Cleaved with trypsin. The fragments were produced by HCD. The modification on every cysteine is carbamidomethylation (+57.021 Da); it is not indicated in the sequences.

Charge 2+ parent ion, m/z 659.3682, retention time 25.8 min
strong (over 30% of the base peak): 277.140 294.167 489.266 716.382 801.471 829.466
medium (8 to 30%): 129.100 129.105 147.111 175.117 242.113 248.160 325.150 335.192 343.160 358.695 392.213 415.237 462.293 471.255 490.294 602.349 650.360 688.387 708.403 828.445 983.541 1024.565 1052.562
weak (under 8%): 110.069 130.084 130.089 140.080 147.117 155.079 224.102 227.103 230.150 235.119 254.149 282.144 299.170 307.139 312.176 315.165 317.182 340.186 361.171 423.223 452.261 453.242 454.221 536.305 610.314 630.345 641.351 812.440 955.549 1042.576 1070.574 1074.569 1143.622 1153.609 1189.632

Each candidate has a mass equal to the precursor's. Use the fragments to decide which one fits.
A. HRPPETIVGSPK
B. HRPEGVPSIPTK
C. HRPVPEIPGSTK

HRPVPEIPGSTK, candidate C.

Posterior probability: 0.99
Annotation: 110.069 Imm-H, 130.084 y1-NH3, 147.111 y1, 155.079 internal PG, 224.102 internal PGS-H2O, 227.103 internal PE, 230.150 y2-H2O, 242.113 internal PGS, 248.160 y2, 277.140 b2-NH3, 294.167 b2, 317.182 y3-H2O, 335.192 y3, 340.186 internal PEI, 343.160 internal PGST, 358.695 b6²⁺, 392.213 y4, 415.237 b7²⁺, 423.223 internal PVPE, 471.255 y5-H2O, 489.266 y5, 536.305 internal PVPEI, 602.349 y6, 650.360 p-H2O²⁺, 688.387 a6, 716.382 b6, 801.471 a7, 812.440 b7-NH3, 828.445 y8, 829.466 b7, 955.549 a9, 983.541 b9, 1024.565 y10, 1042.576 a10, 1052.562 b10-H2O, 1070.574 b10, 1153.609 b11-H2O